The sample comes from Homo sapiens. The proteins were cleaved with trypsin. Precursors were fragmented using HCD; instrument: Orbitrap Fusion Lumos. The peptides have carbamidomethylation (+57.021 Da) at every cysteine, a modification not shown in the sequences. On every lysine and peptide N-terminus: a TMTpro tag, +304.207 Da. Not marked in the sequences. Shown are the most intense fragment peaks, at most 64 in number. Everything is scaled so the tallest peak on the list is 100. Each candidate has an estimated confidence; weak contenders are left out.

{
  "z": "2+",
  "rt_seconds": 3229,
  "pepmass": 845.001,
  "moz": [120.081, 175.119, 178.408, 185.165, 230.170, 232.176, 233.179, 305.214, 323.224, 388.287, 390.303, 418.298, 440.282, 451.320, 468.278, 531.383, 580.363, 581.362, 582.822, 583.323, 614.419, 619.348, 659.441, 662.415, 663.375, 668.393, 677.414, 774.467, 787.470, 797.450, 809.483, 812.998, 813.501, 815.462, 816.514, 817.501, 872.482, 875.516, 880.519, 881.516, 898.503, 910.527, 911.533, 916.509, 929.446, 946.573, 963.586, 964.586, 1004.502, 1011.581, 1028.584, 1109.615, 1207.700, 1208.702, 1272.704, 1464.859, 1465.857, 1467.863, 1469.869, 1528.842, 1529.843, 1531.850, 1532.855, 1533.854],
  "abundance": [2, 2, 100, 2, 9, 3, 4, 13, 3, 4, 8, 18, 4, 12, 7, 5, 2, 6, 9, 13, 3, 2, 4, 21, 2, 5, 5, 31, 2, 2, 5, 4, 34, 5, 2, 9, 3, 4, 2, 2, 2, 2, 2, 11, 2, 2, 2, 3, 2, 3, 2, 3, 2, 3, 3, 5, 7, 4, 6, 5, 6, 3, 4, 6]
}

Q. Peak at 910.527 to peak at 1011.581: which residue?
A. For a gap of 101.054, the match is threonine (T), with residue mass 101.048.

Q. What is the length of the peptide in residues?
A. Residues: 9.

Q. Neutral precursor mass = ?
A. By the relation M = (m/z − 1.00728) × 2, M is 1687.987 Da.

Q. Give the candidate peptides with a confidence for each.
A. ILM[+15.9949]TTFPNK, near certain, 99%

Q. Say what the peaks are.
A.
120.081: imm F
305.214: tag ion
390.303: a1
418.298: b1
451.320: y1
531.383: b2
614.419: b3-CH4SO
662.415: y3
809.483: y4
812.998: prec-CH4SO²⁺
816.514: b5-CH4SO
880.519: b5
910.527: y5
911.533: y5 13C
963.586: b6-CH4SO
1011.581: y6
1207.700: y8-CH4SO
1208.702: y8-CH4SO 13C

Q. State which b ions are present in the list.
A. b1, b2 and b5.

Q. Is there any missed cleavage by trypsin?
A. No site was missed.

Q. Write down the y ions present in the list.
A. y1, y3, y4, y5 and y6.